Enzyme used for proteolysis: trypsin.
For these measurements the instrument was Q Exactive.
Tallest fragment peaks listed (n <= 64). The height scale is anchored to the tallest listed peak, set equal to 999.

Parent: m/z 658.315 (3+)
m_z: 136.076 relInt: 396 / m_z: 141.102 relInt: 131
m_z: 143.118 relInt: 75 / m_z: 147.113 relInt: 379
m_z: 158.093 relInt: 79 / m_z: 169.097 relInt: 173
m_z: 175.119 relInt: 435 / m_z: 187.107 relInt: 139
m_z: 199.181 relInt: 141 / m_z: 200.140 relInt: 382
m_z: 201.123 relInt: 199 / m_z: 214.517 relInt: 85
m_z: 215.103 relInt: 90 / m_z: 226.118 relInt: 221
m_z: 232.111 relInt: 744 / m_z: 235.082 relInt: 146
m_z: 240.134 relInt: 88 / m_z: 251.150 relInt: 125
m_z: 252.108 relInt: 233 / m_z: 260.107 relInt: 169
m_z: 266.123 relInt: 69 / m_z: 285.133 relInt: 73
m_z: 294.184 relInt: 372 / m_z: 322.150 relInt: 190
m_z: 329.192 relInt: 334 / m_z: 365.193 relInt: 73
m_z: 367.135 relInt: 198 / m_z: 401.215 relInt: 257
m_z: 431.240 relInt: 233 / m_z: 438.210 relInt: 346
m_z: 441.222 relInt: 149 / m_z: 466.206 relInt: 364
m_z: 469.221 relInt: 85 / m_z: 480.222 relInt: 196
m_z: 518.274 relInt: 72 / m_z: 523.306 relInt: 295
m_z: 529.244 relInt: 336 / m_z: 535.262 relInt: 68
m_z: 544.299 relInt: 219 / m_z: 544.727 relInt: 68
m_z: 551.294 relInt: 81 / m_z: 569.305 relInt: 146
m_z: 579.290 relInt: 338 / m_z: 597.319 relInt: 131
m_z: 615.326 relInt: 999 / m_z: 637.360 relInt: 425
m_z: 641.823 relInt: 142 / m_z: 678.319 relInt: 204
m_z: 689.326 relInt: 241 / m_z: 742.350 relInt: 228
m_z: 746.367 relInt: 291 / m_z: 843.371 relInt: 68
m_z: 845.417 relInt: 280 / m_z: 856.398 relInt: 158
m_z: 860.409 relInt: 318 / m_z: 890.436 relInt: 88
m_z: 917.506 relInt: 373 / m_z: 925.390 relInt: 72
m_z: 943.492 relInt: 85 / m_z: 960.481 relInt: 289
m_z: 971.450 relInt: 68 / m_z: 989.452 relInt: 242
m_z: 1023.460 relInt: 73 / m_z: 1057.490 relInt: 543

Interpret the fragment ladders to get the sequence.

Precursor: m/z 658.315; charge: 3+; neutral mass: 1971.923 Da.

The y-ion series, read from the C-terminus, with a start of 19.018 (water plus a proton):
y1 147.113: +128.095 = K
y2 294.184: +147.071 = F
y3 431.240: +137.056 = H
y4 518.274: +87.034 = S
y5 615.326: +97.052 = P
y6 746.367: +131.041 = M
y7 860.409: +114.042 = N
y8 989.452: +129.043 = E
From the last y ion to the whole peptide (MH+): 983.48 = a stretch that the mass alone does not identify

b series, read from the N-terminus, beginning at a proton (1.007):
b2 215.103: +214.096 = maybe D + V; order not shown
b4 466.206: +251.103 = maybe H + N; order not shown
b5 579.290: +113.084 = L/I
b6 742.350: +163.060 = Y
b7 856.398: +114.048 = N

Joining the ladders at b 856.398 and y 989.452: 128.09 = K

Partial sequence: [gap 214.096][gap 251.103]LYNKENMPSHFK. Leu and Ile weigh the same, so both are written L.

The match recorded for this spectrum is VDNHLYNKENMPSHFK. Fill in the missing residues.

VD weighs 214.095, for the gap of 214.096.
NH weighs 251.102, for the gap of 251.103.
The whole peptide comes to 1971.926 Da, against 1971.923 measured.

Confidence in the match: 99%
Peak labels: 147.113 = y1; 294.184 = y2; 431.240 = y3; 518.274 = y4; 615.326 = y5; 746.367 = y6; 860.409 = y7; 989.452 = y8; 215.103 = b2; 466.206 = b4; 579.290 = b5; 742.350 = b6; 856.398 = b7; 597.319 = y5-H2O; 971.450 = y8-H2O; 689.326 = y11-NH3 2+; 187.107 = a2; 438.210 = a4; 551.294 = a5; 322.150 = int. PSH; 365.193 = int. NHL; 367.135 = int. DNH; 469.221 = int. PSHF; 480.222 = int. DNHL; 136.076 = immonium Y